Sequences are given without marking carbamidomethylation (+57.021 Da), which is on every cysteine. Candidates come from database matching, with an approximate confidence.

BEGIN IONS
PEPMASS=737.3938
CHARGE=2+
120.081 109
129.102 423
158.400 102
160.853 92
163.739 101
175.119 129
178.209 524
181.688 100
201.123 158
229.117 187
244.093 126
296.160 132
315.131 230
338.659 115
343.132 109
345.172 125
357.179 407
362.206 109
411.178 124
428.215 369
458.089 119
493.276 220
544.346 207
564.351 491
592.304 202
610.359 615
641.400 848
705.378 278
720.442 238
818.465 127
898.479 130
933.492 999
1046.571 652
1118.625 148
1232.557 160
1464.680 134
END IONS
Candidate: IDQAIDLITEQSK
How sure: 99%
Formula: C63H108N16O24 | Theoretical neutral mass: 1472.7722 Da | Precursor mass error: +0.5 ppm | Intensity explained: 46% | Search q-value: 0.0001 | Organism: Trichoplusia ni
Peak labels: y1-H2O (129.102) | a2 (201.123) | b2 (229.117) | internal-DQA (315.131) | y3-NH3 (345.172) | b3 (357.179) | y3 (362.206) | b4 (428.215) | y5 (592.304) | y6 (705.378) | y7 (818.465) | y8 (933.492) | y9 (1046.571)

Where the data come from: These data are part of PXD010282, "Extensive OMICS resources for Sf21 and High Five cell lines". Organisms in this study: Spodoptera frugiperda and Trichoplusia ni. Peptides were generated by digestion with trypsin. Fragments with a clear isotope pattern were recalculated as singly charged ions.